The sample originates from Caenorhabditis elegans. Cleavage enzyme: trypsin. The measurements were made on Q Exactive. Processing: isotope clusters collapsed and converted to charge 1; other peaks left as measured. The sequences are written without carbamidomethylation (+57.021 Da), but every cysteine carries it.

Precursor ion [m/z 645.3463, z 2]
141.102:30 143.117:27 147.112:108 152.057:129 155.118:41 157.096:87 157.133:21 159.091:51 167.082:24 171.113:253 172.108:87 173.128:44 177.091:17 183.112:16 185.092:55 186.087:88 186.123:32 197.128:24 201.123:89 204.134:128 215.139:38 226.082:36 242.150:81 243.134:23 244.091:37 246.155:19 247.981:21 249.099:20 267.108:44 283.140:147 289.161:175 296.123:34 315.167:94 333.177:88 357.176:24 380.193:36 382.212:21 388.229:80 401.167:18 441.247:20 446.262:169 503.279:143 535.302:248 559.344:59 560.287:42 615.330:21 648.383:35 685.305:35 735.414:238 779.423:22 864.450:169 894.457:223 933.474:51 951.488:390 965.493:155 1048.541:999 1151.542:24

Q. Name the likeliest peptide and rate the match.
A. {"LGAPSESLFVGGR": "secure"}

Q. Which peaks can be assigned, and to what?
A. a2 = 143.12, VG internal = 157.10, PS-H2O internal = 167.08, b2 = 171.11, SL-CO internal = 173.13, SL-H2O internal = 183.11, PS internal = 185.09, SL internal = 201.12, b3 = 242.15, y3 = 289.16, y4 = 388.23, PSES internal = 401.17, y5 = 535.30, y11^2 = 560.29, y6 = 648.38, y7 = 735.41, y8 = 864.45, y9-H2O = 933.47, y9 = 951.49, y10 = 1048.54